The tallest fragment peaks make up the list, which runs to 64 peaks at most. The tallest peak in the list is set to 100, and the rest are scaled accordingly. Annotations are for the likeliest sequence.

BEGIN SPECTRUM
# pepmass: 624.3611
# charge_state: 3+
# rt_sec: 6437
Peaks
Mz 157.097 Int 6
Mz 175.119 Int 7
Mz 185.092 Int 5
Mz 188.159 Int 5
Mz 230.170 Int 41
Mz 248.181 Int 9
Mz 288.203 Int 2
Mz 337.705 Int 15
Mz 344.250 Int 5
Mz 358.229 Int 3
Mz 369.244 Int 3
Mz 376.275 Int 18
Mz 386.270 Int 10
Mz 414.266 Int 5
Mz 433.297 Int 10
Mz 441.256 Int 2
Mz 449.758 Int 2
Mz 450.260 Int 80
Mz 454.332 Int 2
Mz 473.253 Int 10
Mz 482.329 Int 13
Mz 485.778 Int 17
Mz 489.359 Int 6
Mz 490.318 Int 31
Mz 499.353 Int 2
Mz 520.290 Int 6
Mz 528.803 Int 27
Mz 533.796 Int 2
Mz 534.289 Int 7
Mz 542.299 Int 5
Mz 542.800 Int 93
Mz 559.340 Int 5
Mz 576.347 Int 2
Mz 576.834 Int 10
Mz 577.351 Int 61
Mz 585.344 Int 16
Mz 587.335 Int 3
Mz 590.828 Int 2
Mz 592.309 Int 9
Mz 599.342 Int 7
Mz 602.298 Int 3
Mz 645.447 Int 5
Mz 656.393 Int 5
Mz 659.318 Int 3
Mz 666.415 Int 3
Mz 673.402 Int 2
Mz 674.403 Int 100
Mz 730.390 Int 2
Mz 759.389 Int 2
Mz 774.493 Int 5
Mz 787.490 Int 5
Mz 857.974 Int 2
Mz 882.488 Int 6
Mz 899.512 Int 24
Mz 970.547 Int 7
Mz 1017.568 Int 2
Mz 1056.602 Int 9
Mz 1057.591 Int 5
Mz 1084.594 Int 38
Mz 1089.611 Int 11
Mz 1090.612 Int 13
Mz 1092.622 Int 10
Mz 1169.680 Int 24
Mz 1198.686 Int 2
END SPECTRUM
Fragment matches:
m/z 376.275: y1
m/z 433.297: y2
m/z 490.318: y3
m/z 577.351: y4
m/z 674.403: y5
m/z 337.705: y5²⁺
m/z 787.490: y6
m/z 386.270: b1
m/z 499.353: b2
m/z 899.512: b6
m/z 450.260: b6²⁺
m/z 970.547: b7
m/z 485.778: b7²⁺
m/z 1084.594: b8
m/z 542.800: b8²⁺
m/z 599.342: b9²⁺
m/z 559.340: y4-H2O
m/z 656.393: y5-H2O
m/z 482.329: b2-NH3
m/z 666.415: b4-NH3
m/z 882.488: b6-NH3
m/z 441.256: b6-H2O²⁺
m/z 533.796: b8-H2O²⁺
m/z 534.289: b8-NH3²⁺
m/z 590.828: b9-NH3²⁺
m/z 1056.602: a8
m/z 157.097: int(PS-CO)
m/z 185.092: int(PS)
m/z 230.170: tag ion
Top candidate: (tmt)-RIPSTDANLPSGGK(tmt)
Est. probability: 99%
Chemical formula: C75[13C]8H141N21[15N]2O25
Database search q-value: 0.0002
Source protein: Ras-related protein Rab-22A (RAB22A, Q9UL26)
Position in protein: 165-178
Organism: Homo sapiens
Residues the ladder does not order: P3-D6
Apparently also in the isolation window: (tmt)-QDEGVLK(tmt) [z=2] - b2 473.253, y2 489.359, b3 602.298, y4 645.447, b4 659.318, y5 774.493

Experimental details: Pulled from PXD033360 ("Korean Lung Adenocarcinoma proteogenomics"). Sample source (organism): Homo sapiens. Recorded for this sample: material: lung tissue; clinical group: never-smoker lung adenocarcinoma without EGFR or ALK alteration; extract: tryptic peptides, high-pH reversed-phase fraction, global proteome; fraction: 1. The proteins underwent trypsin digestion. Acquisition details: instrument Q Exactive, fragmentation HCD.